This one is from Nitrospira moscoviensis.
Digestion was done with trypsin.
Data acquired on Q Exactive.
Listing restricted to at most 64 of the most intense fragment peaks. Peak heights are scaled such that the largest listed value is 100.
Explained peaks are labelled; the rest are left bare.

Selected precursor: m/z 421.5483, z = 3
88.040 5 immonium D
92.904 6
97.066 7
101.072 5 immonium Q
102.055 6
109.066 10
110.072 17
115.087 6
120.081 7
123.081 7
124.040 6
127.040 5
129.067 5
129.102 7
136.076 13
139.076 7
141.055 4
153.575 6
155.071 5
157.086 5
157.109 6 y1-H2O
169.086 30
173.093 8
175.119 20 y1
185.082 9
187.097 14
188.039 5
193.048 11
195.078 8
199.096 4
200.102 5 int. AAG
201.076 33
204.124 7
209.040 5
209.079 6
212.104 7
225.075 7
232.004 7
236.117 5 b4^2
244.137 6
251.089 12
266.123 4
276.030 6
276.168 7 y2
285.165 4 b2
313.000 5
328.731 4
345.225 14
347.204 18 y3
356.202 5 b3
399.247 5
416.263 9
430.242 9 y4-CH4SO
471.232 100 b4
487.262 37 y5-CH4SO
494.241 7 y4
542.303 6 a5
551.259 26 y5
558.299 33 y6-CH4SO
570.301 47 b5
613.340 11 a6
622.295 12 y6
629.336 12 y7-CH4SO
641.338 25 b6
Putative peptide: RQADVAAGM[+15.9949]ATR
Confidence: almost certain, 99%
PTMs: oxidation on M9; Precursor mass error: +2.7 ppm; Backbone bonds with an ion: 10 of 11; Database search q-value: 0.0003; Protein's organism: Nitrospira moscoviensis; Precursor neutral mass: 1261.623 Da